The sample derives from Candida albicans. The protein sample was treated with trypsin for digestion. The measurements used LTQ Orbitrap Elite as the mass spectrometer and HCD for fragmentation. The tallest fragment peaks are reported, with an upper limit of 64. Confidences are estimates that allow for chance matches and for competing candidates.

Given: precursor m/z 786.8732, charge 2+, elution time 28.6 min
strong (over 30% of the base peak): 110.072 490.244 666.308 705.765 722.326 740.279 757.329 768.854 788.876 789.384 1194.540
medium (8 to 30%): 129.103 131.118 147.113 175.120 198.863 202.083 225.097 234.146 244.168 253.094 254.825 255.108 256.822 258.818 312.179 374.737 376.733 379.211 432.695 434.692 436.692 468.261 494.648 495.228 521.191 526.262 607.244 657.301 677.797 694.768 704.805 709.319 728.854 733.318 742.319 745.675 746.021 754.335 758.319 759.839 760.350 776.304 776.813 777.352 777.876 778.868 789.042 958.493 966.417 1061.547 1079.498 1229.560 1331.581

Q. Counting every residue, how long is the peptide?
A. 12 residues long.

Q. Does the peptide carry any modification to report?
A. None.

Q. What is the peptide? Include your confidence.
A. LQHDLEQMHEHR
Match probability: 99%
Runners-up: none found

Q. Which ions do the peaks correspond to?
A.
- Imm-H, 110.072
- y10++, 666.308
- y9, 1194.540
- y1, 175.120
- y2, 312.179
- y8, 1079.498
- y7, 966.417
- y10, 1331.581
- p-H2O++, 777.876
- y5, 709.319
- b3, 379.211
- y10-H2O++, 657.301

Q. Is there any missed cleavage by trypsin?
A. None present.

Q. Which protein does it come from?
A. RNA polymerase II subunit A C-terminal domain phosphatase (CAALFM_C307460WA, Q5ADU9), residues 441 to 452.

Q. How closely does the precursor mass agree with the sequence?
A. +3.5 ppm, based on a calculated m/z of 786.8704.